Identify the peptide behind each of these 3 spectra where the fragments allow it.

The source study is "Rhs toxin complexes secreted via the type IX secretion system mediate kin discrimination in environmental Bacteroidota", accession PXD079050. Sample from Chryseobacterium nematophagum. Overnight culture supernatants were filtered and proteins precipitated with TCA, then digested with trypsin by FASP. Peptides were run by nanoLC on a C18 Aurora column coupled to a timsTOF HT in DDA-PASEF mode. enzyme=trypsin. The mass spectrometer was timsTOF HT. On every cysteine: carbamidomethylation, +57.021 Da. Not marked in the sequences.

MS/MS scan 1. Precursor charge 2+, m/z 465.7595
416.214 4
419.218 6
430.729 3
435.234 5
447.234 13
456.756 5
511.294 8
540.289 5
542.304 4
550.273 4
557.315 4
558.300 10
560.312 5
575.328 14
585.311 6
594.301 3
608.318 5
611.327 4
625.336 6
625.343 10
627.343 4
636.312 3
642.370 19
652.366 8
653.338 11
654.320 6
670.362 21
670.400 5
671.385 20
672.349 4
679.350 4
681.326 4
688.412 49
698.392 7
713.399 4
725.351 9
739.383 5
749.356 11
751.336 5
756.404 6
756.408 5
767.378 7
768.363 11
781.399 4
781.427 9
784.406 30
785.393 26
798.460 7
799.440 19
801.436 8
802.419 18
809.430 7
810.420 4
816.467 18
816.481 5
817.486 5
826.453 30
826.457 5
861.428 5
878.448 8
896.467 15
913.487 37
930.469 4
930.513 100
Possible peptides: {"NQIRGTNK": 0.99}
Chemical formula: C37H67N15O13 | Explained intensity: 49% | Precursor neutral mass: 929.504 Da
Marked peaks: y4 (419.218), precursor-H2O 2+ (456.756), y5-H2O (557.315), y5-NH3 (558.300), y5 (575.328), a6 (642.370), b6-NH3 (653.338), b6 (670.362), y6-H2O (670.400), y6-NH3 (671.385), y6 (688.412), a7 (756.408), b7-NH3 (767.378), b7 (784.406), y7-H2O (798.460), y7-NH3 (799.440), y7 (816.467), precursor (930.513)

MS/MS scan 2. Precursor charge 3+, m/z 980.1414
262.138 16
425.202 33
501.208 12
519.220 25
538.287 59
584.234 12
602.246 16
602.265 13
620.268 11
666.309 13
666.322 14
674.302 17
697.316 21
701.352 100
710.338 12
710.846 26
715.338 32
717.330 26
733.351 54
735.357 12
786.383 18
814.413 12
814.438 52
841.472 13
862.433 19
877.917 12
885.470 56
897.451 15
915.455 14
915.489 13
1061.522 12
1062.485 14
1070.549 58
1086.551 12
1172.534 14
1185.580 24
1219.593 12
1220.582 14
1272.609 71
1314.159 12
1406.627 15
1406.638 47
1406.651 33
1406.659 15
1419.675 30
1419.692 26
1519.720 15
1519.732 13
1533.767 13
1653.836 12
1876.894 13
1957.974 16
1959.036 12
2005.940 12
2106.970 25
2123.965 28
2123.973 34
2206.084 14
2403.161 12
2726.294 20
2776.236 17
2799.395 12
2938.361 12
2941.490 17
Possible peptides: {"EAGNFTISLEGTEGLFSN[Deamidated]GQAIYLYDK": 0.99}
Chemical formula: C132H196N30O46 | Explained intensity: 58% | Precursor neutral mass: 2937.402 Da
Marked peaks: y2 (262.138), y3 (425.202), b5-H2O (501.208), b5 (519.220), y4 (538.287), b6-H2O (602.265), b6 (620.268), y5 (701.352), y12 2+ (710.338), b7-H2O (715.338), b7 (733.351), y14-H2O 2+ (786.383), y6 (814.438), y7 (885.470), b9-H2O (915.455), y9 (1070.549), y10 (1185.580), b12 (1220.582), y11 (1272.609), b14 (1406.638), y12 (1419.675), b15 (1519.732), y17 (1876.894), y18 (2005.940), b21-H2O (2106.970), y20 (2206.084), y22-NH3 (2403.161)

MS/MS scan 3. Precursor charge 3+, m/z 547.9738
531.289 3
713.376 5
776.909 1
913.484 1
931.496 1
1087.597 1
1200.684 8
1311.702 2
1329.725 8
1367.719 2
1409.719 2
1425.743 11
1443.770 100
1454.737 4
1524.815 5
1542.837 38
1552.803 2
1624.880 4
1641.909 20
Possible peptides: {"VVNQ[Deamidated]IRGTNKQEVR": 0.75, "VVN[Deamidated]QIRGTNKQEVR": 0.15}
These differ only in where the modification sits.
Precursor neutral mass: 1640.900 Da
Marked peaks for the first candidate: y4 (531.289), y12-H2O 2+ (713.376), y8-H2O (913.484), y8 (931.496), y9 (1087.597), y10 (1200.684), y11 (1329.725), y12 (1443.770), y13-H2O (1524.815), y13 (1542.837), precursor (1641.909)